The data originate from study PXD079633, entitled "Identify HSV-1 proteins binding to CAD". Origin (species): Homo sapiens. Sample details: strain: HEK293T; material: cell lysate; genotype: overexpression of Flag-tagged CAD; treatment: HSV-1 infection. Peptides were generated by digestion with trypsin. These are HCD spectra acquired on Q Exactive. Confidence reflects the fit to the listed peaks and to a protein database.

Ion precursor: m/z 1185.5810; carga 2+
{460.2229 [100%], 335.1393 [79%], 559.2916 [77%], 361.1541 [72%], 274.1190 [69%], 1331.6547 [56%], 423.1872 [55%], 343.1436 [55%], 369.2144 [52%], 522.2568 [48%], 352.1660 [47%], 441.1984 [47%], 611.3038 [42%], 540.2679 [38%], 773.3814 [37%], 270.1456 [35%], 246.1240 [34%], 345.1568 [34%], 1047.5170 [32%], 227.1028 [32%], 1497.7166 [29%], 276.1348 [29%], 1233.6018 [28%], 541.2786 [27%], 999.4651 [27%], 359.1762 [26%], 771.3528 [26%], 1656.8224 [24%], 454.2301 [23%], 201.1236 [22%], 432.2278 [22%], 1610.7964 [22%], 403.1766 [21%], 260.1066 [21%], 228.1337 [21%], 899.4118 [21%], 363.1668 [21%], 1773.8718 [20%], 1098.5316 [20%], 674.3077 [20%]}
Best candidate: VTC(+57.02)VVVDISKDDPEVQFSWF
Chance of being right: 0.90
Molecular formula: C108H160N24O34S | Monoisotopic mass: 2369.1249 Da | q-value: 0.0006 | Specificity: one end was not made by the enzyme | Stretches of unproven order: V1-T2, V6-D7, I8-D12, P13-V15, Q16-S18, W19-F20
Fragment ions: b2 = 201.12, b3-H2O = 343.14, internal-QFS-H2O = 345.16, y2 = 352.17, internal-C(+57.02)VV = 359.18, b3 = 361.15, internal-QFS = 363.17, a4 = 432.23, internal-DPEV = 441.20, internal-PEVQ = 454.23, b4 = 460.22, b5-H2O = 541.28, b5 = 559.29, b7 = 773.38, b12 = 1331.65, b15 = 1656.82